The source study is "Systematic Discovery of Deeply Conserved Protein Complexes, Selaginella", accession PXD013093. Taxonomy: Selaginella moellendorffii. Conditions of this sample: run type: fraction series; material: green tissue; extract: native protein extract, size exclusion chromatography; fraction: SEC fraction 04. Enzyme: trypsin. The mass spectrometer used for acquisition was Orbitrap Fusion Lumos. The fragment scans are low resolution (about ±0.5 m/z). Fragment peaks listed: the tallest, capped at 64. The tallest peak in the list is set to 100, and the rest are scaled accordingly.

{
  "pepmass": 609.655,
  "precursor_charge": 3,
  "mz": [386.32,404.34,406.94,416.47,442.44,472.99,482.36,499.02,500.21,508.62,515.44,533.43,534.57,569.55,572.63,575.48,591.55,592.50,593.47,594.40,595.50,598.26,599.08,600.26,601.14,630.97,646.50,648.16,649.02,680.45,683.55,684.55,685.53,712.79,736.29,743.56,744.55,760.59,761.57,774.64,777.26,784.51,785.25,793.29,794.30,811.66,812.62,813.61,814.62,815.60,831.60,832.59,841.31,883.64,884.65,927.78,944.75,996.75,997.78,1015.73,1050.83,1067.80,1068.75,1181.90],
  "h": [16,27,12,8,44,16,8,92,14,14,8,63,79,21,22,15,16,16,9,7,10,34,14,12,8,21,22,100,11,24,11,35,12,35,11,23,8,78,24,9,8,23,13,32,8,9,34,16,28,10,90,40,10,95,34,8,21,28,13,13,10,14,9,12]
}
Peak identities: y3 +EQK (404.34), y4 +E (533.43), y5 +L (646.50), y6 +N (760.59), y7 +A (831.60), y7++ (416.47), y8 +L (944.75), y8++ (472.99), y9 +A (1015.73), y9++ (508.62), y10++ +Q (572.63), y14++ (793.29), b6 (684.55), b7 +Q (812.62), b8 +A (883.64), b8++ (442.44), b9 +L (996.75), b9++ (499.02), b10 +A (1067.80), b10++ (534.57), b11 +N (1181.90), b11++ (591.55), b12++ +L (648.16), b13++ +E (712.79), b14++ +E (777.26), b15++ +Q (841.31), y4-H2O (515.44), y6-NH3 (743.56), b4-H2O (482.36), b5-H2O (595.50), b6 isotope (685.53), y6-NH3 isotope (744.55), y6 isotope (761.57), y7 isotope (832.59), b8 isotope (884.65), b9 isotope (997.78), b10 isotope (1068.75)
Rank 1: IEQELAQALANLEEQK
Confidence in the match: secure
PTMs: none | Theoretical neutral mass: 1825.9422 Da | Explained intensity: 75% | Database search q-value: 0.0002